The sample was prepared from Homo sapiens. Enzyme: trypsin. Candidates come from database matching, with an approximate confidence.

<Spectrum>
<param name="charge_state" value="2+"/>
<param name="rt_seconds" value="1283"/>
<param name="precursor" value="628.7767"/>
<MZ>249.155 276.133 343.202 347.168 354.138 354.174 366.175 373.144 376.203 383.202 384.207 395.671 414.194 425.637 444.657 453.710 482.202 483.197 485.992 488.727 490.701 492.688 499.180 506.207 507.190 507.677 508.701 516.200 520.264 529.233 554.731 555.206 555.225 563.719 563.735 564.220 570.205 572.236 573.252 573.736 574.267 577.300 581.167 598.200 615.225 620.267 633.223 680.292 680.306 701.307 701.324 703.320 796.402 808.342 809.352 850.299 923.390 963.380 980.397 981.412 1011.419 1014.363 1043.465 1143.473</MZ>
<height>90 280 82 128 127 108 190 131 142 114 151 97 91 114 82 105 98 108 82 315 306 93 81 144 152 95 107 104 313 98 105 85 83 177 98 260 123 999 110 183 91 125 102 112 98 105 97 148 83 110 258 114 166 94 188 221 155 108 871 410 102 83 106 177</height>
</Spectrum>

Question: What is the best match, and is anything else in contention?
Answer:
#1 LYGDQC[+57.0215]HHNL: very strong, 99%

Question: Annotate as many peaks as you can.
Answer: y9²⁺ at 572.236 | y8 at 980.397 | y4 at 520.264 | y8²⁺ at 490.701 | y3-NH3 at 366.175 | y9-NH3²⁺ at 563.719 | y9 at 1143.473 | y7 at 923.390 | y5 at 680.292 | b8²⁺ at 506.207 | y3 at 383.202 | y8-NH3 at 963.380 | precursor-NH3²⁺ at 620.267 | b8 at 1011.419 | y6 at 808.342 | a2 at 249.155

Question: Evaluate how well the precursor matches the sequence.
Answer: Expected m/z 628.7775; deviation -1.2 ppm.

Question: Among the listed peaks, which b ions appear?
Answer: b8.

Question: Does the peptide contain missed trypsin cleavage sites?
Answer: None.

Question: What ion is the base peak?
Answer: m/z 572.236 = y9²⁺; the last 9 residues (YGDQCHHNL), charge 2+.